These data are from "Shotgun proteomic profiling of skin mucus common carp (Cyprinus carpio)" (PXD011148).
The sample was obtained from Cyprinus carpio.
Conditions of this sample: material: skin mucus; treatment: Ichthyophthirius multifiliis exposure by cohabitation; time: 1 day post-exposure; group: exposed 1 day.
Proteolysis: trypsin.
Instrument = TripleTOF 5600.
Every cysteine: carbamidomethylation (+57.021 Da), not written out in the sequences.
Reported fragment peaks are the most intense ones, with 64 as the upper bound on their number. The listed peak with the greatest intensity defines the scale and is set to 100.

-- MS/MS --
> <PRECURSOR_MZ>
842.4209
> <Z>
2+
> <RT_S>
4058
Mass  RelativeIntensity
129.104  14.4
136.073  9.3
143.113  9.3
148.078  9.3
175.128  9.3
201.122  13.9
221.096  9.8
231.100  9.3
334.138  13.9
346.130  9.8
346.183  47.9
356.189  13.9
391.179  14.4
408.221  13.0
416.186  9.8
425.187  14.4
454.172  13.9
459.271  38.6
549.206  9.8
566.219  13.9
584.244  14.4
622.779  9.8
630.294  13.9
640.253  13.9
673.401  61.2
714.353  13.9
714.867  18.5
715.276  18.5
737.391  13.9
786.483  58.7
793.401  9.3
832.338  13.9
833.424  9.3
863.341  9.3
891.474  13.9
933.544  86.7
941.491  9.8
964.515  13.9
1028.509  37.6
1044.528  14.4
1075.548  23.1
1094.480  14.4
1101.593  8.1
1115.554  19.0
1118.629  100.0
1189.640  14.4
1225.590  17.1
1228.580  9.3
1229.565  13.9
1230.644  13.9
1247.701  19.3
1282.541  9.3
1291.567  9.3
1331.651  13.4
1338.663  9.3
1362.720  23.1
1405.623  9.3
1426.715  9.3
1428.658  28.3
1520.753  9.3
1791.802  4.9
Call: YGTDEGQFITILGNR
Estimated confidence: very strong
Share of listed intensity explained: 47%
Backbone bonds with an ion: 9 of 14
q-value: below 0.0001
Observed mass: 1682.827 Da
Order taken from the database: D4-E5, G6-Q7, T10-I11, G13-R15
Peak assignments: 136.073 immonium Y, 221.096 b2, 346.183 y3, 459.271 y4, 566.219 b5, 673.401 y6, 786.483 y7, 833.424 precursor-H2O^2+, 933.544 y8, 1094.480 b10-H2O, 1101.593 y10-NH3, 1118.629 y10, 1225.590 b11, 1230.644 y11-NH3, 1338.663 b12, 1362.720 y12, 1520.753 y14